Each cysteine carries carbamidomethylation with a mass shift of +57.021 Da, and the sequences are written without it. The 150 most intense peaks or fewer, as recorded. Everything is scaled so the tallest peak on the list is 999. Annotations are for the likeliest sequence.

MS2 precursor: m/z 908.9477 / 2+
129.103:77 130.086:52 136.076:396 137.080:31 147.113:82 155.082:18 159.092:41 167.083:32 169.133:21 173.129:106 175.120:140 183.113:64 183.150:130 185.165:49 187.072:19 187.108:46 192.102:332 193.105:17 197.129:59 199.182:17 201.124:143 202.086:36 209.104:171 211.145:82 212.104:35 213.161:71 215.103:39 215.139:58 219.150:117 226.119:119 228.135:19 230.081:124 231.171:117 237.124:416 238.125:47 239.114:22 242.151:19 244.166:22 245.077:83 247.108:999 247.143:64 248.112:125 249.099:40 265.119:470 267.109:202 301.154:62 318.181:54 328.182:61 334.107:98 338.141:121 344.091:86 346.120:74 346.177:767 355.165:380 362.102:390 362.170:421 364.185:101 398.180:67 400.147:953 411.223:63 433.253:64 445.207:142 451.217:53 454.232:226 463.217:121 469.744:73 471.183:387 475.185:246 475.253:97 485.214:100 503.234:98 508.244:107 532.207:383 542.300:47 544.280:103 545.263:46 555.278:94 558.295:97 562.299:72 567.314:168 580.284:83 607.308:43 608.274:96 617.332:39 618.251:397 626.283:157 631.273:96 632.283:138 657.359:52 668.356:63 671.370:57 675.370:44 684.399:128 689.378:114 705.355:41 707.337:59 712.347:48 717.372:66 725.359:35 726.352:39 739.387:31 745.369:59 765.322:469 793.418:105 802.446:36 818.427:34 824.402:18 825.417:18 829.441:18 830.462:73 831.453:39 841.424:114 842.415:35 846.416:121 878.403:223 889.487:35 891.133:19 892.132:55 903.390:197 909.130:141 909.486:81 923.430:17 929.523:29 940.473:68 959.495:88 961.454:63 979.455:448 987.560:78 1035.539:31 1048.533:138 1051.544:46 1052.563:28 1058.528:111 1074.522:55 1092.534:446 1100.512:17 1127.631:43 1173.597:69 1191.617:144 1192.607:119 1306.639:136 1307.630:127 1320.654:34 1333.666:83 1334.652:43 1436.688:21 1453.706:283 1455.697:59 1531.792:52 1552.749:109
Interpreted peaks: y3 = 400.15; y4 = 471.18; y5 = 618.25; y6 = 765.32; y7 = 878.40; y8 = 979.46; y9 = 1092.53; y10 = 1191.62; y11 = 1306.64; y12 = 1453.71; y13 = 1552.75; b2 = 265.12; b3 = 364.19; b5 = 626.28; b6 = 725.36; b9 = 1052.56; b14²⁺ = 842.42; y2-H2O = 245.08; y8-H2O = 961.45; y9-H2O = 1074.52; y10-H2O = 1173.60; b2-H2O = 247.11; b3-H2O = 346.18; b5-H2O = 608.27; b6-H2O = 707.34; a2 = 237.12; TV-CO internal = 173.13; TV-H2O internal = 183.11; VL-CO internal = 185.17; DV-CO internal = 187.11; LT-H2O internal = 197.13; TV internal = 201.12; AH internal = 209.10; VL internal = 213.16; DV internal = 215.10; LT internal = 215.14; VF-CO internal = 219.15; HE-CO internal = 239.11; VF internal = 247.14; HE-H2O internal = 249.10; HE internal = 267.11; VFD internal = 362.17; TVFD internal = 463.22; FDVL internal = 475.25; FAHE internal = 485.21; Imm-Y = 136.08; Imm-Y iso1 = 137.08; a2 iso1 = 238.13; b2-H2O iso1 = 248.11
Best candidate: YTVFDVLTLFFAHED, confident
Theoretical neutral mass: 1815.8720 Da; Error: +4.9 ppm; Matched intensity: 54%; Backbone bonds with an ion: 12 of 14; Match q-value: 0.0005; Source protein: Biotin carboxylase (SMACR_09567, A0A8S8ZG96); Order not shown by the fragments: Y1-T2, H13-E14

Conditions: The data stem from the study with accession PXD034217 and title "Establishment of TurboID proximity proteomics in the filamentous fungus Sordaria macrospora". Biological source: Sordaria macrospora. Mycelium ground in liquid nitrogen, lysed, SDS-denatured; biotinylated proteins enriched on Strep-Tactin Sepharose, short SDS-PAGE, in-gel trypsin digest, C18 StageTips; nanoLC C18 50 cm, Q Exactive HF, HCD, label-free quantification (MaxQuant). The sample: material: mycelium; medium: Sordaria Westergaard's medium with 50 nM biotin and 40 mg/L arginine; time: 4 days growth; treatment: biotin boost 10 µM, 30 min; extract: biotin affinity purification (Strep-Tactin). Digestion of the proteins employed trypsin. Instrument for these spectra: Q Exactive HF. Peaks come from MaxQuant's processed lists, in which most multiply charged fragments are given as 1+.